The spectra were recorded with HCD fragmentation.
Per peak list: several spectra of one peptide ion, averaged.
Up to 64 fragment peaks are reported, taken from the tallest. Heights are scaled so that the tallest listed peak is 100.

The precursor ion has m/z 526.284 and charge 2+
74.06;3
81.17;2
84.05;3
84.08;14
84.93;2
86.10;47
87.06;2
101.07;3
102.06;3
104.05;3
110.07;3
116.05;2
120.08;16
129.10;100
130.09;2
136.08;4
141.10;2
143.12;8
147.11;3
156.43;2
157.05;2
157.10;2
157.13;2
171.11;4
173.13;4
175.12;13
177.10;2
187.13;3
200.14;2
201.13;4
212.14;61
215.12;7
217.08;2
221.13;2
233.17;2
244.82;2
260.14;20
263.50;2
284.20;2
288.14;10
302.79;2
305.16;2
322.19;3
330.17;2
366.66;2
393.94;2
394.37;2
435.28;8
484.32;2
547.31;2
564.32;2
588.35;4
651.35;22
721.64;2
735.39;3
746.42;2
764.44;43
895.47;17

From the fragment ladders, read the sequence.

With a charge of 2+, the precursor at m/z 526.284 amounts to 1050.553 Da as a neutral molecule.

Reading from the C-terminal end, the y series starts at water plus a proton (19.018):
y1 175.12: +156.10 = R
y2 322.19: +147.07 = F
y3 435.28: +113.09 = L/I
y4 564.32: +129.04 = E
y5 651.35: +87.03 = S
y6 764.44: +113.09 = L/I
y7 895.47: +131.03 = M
How far from the last y ion to MH+? 156.09 = a gap, perhaps R, or G + V

The b ladder begins at 1.007 (a proton) and is read from the N-terminus:
b 157.10: +156.09 = a gap, perhaps R, or G + V
b 288.14: +131.04 = M

Combined: (156.09 Da)MLSELFR. These steps give only the mass of each gap. L stands for leucine or isoleucine, which have the same mass.

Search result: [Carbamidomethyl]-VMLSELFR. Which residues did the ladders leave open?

156.09: [Carbamidomethyl]-V, 156.090 by calculation
Total: 1050.553 Da calculated, 1050.553 Da from the precursor.

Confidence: 99%
Assignments:
a1 129.10
L/I immonium 86.10
y6 764.44
y5 651.35
a2 260.14
y7 895.47
F immonium 120.08
y1 175.12
b2 288.14
y3 435.28
int(LS-CO) 173.13
int(LS) 201.13
y2 322.19
M immonium 104.05
E immonium 102.06
E-H2O immonium 84.05
y2-NH3 305.16
y4 564.32
int(LSE) 330.17
b1 157.10
int(SE) 217.08